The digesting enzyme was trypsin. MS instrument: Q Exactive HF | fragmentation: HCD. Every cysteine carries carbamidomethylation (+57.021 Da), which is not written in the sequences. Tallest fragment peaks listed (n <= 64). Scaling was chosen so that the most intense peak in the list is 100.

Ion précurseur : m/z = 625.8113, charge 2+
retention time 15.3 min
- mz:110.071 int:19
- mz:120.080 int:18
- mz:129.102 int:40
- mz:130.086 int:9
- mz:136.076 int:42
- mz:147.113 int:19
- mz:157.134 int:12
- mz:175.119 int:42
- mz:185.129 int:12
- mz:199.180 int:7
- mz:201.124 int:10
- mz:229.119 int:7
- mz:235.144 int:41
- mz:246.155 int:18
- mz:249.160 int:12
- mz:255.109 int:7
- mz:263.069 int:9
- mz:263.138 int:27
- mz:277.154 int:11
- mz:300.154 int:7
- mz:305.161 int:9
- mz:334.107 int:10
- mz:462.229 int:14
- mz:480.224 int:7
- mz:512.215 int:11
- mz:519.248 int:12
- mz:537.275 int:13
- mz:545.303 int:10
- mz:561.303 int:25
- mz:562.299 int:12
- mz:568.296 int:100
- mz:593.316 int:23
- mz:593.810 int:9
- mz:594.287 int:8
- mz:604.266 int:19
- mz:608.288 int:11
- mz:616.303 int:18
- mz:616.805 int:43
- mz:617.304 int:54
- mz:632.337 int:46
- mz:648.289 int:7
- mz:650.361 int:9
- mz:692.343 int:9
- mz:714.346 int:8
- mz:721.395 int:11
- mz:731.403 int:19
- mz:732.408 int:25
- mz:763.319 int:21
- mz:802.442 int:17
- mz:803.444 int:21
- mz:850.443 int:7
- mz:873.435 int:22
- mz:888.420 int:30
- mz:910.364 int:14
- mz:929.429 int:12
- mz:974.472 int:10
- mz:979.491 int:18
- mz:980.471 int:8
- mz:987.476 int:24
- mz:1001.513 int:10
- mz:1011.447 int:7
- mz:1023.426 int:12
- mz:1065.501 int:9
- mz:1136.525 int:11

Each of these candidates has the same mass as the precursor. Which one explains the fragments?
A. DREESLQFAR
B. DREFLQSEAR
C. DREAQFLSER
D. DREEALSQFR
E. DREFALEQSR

Option D.

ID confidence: 0.99
Fragment ions:
ion	m/z
imm F	120.080
y1	175.119
b2-NH3	255.109
y2-NH3	305.161
b4-H2O	512.215
y4	537.275
y9++	568.296
p-H2O++	616.805
p-NH3++	617.304
y5	650.361
b6	714.346
y6	721.395
y7	850.443
b8	929.429
y8	979.491
Likely co-fragmented peptide: LADM(ox)AVAVESAR/2 at m/z 624.82, with b2 185.129, y2 246.155, b3 300.154, y4 462.229, y5 561.303, y6 632.337, y7 731.403, y8 802.442